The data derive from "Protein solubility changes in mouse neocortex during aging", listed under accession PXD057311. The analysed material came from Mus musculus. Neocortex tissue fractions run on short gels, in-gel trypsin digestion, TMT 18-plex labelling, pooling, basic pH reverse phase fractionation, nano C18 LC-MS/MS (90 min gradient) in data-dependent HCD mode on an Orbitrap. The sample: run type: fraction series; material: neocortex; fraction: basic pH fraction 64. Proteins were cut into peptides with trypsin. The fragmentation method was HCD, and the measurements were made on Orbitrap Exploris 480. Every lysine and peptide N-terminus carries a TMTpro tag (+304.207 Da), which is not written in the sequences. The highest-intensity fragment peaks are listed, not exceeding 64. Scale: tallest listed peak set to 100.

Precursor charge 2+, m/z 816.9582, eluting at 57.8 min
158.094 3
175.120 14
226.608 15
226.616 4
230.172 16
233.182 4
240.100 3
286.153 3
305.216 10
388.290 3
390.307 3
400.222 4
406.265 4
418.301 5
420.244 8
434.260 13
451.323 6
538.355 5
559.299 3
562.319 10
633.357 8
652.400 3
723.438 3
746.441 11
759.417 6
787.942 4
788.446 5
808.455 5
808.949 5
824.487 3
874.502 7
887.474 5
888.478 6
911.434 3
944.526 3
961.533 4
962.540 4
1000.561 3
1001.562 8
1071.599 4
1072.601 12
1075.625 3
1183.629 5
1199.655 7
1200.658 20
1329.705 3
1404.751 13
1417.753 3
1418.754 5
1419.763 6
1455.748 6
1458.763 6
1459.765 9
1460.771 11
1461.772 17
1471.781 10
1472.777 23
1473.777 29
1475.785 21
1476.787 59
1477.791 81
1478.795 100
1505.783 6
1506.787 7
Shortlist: {"EQALQSLQQQR": 0.99}
Mods: only the fixed ones
Monoisotopic mass: 1631.8916 Da
Precursor error: +6.3 ppm
Intensity explained: 17%
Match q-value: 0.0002
Measured neutral mass: 1631.902 Da
Peak identities:
- 158.094: y1-NH3
- 175.120: y1
- 286.153: y2-NH3
- 305.216: tag ion
- 406.265: a1
- 434.260: b1
- 559.299: y4
- 562.319: b2
- 633.357: b3
- 746.441: b4
- 759.417: y6
- 874.502: b5
- 887.474: y7
- 961.533: b6
- 962.540: b6+i
- 1000.561: y8
- 1071.599: y9
- 1199.655: y10